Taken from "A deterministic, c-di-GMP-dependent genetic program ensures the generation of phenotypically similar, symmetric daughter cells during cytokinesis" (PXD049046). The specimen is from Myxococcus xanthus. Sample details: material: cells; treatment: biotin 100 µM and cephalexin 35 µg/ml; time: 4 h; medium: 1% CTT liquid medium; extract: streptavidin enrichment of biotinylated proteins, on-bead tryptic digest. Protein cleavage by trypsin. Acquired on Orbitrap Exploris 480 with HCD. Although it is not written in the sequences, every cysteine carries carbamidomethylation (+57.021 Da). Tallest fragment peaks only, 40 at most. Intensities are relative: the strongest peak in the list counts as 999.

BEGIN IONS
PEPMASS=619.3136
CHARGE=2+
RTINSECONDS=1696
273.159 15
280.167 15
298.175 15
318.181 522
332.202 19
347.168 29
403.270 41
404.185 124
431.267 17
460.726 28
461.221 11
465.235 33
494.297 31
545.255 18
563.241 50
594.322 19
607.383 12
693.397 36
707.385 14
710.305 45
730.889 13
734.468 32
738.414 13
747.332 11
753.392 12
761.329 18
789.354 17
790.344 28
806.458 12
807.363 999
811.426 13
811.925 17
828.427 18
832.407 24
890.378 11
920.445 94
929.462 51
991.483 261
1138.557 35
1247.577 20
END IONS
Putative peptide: VFALPFSEGDR (confidence 99%)
Formula: C57H84N14O17; Calculated mass: 1236.6139 Da; Precursor error: -1.0 ppm; Bonds covered: 7 of 10; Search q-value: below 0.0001; Neutral mass: 1236.613 Da; Residues whose order the peaks leave open: S7-E8, G9-R11
Assigned peaks: y3 347.168 | y5 563.241 | y6 710.305 | y7 807.363 | y7^2+ 404.185 | y8 920.445 | y8^2+ 460.726 | y9 991.483 | y10 1138.557 | b3 318.181 | b4 431.267 | y7-18 789.354 | a4 403.270